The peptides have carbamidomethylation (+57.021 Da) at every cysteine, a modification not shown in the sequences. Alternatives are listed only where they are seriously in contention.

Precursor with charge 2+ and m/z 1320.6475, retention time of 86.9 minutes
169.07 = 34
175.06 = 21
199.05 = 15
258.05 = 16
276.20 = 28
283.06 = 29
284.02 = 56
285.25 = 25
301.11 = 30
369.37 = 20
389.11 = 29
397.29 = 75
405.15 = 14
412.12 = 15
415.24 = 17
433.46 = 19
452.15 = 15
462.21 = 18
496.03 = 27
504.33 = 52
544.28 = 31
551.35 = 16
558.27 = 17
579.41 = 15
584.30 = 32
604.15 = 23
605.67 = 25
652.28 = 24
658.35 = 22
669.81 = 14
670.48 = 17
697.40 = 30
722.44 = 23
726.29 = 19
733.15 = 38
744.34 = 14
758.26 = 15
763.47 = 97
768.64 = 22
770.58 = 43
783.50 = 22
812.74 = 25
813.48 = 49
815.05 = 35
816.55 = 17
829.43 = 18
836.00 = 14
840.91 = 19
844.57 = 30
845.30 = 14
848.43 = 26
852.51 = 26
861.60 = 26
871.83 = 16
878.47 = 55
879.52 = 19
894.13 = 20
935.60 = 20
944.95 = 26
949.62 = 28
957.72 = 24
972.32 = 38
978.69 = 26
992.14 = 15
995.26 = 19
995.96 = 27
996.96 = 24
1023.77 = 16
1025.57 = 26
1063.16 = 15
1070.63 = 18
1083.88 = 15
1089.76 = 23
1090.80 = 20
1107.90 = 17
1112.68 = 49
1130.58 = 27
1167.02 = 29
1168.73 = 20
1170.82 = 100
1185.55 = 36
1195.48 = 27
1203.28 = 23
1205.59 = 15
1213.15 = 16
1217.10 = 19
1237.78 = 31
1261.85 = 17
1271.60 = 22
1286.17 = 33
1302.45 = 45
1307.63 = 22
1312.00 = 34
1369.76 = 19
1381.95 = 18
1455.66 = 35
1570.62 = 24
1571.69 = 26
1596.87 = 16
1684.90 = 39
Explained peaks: y1 (175.06), y2 (276.20), b3-H2O (283.06), b3 (301.11), y3 (389.11), y4 (504.33), b6 (584.30), b7 (697.40), y7 (763.47), a8 (816.55), b8 (844.57), y8 (878.47), y8 iso1 (879.52), y9 (949.62), b9 (957.72), y18++ (972.32), b10 (1070.63), y10 (1112.68), b11-NH3 (1168.73), y22++ (1170.82), b11 (1185.55), p-H2O++ (1312.00), y14 (1455.66), y15 (1570.62), y15 iso1 (1571.69)
Best candidate: TAQPGELFLIDSGAQYADGTTDITR
Estimated probability: 99%
Theoretical neutral mass: 2639.2715 Da; Precursor error: +3.4 ppm; Explained intensity: 34%; Backbone bonds with an ion: 15 of 24; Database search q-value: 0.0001; Protein's organism: Methylorubrum extorquens; Stretches of unproven order: T1-Q3, P4-E6, S12-Q15, G19-T21

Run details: The origin of the sample is Methylorubrum extorquens PA1. Recorded for this sample: strain: PA1; material: bacterial cells. The sample was digested using trypsin. Spectra were recorded on Orbitrap Fusion using HCD fragmentation. Low-resolution MS/MS; allow 0.5 m/z on fragment masses.